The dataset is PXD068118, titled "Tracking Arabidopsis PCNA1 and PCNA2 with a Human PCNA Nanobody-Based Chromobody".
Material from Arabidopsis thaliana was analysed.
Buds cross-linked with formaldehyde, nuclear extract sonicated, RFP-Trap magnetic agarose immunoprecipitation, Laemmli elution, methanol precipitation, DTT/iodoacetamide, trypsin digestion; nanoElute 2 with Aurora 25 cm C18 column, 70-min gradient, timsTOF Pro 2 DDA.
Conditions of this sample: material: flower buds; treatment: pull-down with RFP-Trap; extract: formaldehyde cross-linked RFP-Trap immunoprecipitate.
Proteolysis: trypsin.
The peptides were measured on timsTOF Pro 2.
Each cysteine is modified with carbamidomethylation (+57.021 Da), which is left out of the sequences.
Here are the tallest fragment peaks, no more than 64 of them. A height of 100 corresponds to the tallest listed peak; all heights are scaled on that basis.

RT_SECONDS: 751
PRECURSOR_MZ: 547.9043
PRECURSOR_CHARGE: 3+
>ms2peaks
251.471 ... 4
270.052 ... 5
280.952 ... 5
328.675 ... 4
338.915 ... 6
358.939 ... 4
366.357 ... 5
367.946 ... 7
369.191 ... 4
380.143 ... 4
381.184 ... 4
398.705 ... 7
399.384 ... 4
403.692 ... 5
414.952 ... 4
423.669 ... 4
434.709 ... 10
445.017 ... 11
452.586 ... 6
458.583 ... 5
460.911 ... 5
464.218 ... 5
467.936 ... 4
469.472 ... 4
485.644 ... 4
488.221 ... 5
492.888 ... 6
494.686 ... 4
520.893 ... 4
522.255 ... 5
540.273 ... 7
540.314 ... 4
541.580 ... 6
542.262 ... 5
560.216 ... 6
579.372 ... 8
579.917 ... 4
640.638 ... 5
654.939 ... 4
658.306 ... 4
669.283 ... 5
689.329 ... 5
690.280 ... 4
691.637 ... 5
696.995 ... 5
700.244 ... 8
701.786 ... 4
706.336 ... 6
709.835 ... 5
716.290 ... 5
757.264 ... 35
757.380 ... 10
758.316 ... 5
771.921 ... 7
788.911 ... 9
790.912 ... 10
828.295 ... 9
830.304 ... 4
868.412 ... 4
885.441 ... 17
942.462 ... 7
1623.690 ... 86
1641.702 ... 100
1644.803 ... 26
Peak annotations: 700.244 y5; 757.264 y6 +G; 828.295 y7 +A; 328.675 b5^2; 757.380 b6 +T; 885.441 b8 +GA; 942.462 b9 +G; 398.705 b7-18^2; 868.412 b8-17; 434.709 b8-17^2; 1641.702 parent
Top candidate: QLREETGAGMM(ox)DCK 0.65; else QLREETGAGM(ox)MDCK 0.25
Positional isomers that this scan does not fully resolve.
Precursor neutral mass: 1640.691 Da